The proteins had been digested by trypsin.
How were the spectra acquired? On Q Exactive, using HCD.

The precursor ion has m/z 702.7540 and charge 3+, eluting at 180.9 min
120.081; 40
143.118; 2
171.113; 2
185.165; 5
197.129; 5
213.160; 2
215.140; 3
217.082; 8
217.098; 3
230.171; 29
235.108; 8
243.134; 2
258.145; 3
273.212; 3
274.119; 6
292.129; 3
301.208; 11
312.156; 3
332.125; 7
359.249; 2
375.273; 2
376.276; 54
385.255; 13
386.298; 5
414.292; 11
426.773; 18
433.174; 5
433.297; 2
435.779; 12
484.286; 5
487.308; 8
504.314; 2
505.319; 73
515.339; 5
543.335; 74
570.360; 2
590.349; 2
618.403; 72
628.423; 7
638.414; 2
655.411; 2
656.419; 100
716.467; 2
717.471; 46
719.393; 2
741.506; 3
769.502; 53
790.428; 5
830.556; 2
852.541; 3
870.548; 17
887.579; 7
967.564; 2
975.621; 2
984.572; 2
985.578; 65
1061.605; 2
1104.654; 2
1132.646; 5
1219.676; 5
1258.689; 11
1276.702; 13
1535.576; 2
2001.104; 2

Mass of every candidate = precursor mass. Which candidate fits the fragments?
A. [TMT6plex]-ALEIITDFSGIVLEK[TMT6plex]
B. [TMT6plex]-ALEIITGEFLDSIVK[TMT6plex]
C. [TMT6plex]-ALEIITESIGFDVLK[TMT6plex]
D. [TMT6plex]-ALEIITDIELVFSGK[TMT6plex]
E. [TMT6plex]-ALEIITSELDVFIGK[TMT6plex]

Answer: A

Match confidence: 99%
Fragment ions: [(120.081, "F immonium"), (143.118, "int(GI-CO)"), (171.113, "int(GI)"), (185.165, "int(IV-CO)"), (197.129, "int(IT-H2O)"), (213.160, "int(IV)"), (215.140, "int(IT)"), (217.082, "int(TD)"), (217.098, "int(FS-H2O)"), (230.171, "intact tag"), (235.108, "int(FS)"), (243.134, "int(LE)"), (258.145, "int(SGI)"), (273.212, "a1"), (274.119, "int(FSG-H2O)"), (292.129, "int(FSG)"), (301.208, "b1"), (359.249, "y1-NH3"), (376.276, "y1"), (386.298, "a2"), (414.292, "b2"), (435.779, "y6-NH3^2"), (487.308, "y2-H2O"), (505.319, "y2"), (515.339, "a3"), (543.335, "b3"), (618.403, "y3"), (628.423, "a4"), (638.414, "b4-H2O"), (656.419, "b4"), (717.471, "y4"), (741.506, "a5"), (769.502, "b5"), (830.556, "y5"), (852.541, "b6-H2O"), (870.548, "b6"), (887.579, "y6"), (967.564, "b7-H2O"), (985.578, "b7"), (1104.654, "y8-NH3"), (1132.646, "b8"), (1219.676, "b9"), (1258.689, "b10-H2O"), (1276.702, "b10")]